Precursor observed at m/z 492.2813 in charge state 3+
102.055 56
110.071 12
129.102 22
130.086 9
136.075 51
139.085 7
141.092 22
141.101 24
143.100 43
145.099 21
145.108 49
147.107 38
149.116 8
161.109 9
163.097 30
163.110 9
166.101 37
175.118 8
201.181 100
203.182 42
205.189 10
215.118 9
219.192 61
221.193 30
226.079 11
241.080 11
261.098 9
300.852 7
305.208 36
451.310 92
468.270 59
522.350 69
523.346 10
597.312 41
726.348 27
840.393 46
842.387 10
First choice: (+304.21)-YEENLAK(+304.21)
Confidence: confident
PTMs: an iTRAQ 8-plex tag on the N-terminus and an iTRAQ 8-plex tag on K7
Formula: C52[13C]14H107N15[15N]2O20
Calculated monoisotopic mass: 1473.8289 Da
Precursor error: -4.6 ppm
Bonds covered: 6 of 6
Taxon: Drosophila melanogaster
Observed mass: 1473.822 Da
Ion assignments:
102.055 56 imm(E)
110.071 12 ?
129.102 22 ?
130.086 9 ?
136.075 51 imm(Y)
139.085 7 ?
141.092 22 ?
141.101 24 ?
143.100 43 ?
145.099 21 ?
145.108 49 ?
147.107 38 ?
149.116 8 ?
161.109 9 ?
163.097 30 ?
163.110 9 ?
166.101 37 ?
175.118 8 ?
201.181 100 ?
203.182 42 ?
205.189 10 ?
215.118 9 ?
219.192 61 ?
221.193 30 ?
226.079 11 ?
241.080 11 ?
261.098 9 ?
300.852 7 ?
305.208 36 cleaved tag
451.310 92 y1
468.270 59 b1
522.350 69 y2
523.346 10 ?
597.312 41 b2
726.348 27 b3
840.393 46 b4
842.387 10 ?

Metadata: Origin (species): Drosophila melanogaster. The sample: material: male reproductive system (testis, accessory gland, ejaculatory duct, ejaculatory bulb); extract: TiO2 phosphopeptide enrichment; mixed conditions: Wolbachia wMel-infected and uninfected males, 3 replicates each. The digestion used trypsin. The measurements used Q Exactive HF as the mass spectrometer and HCD for fragmentation.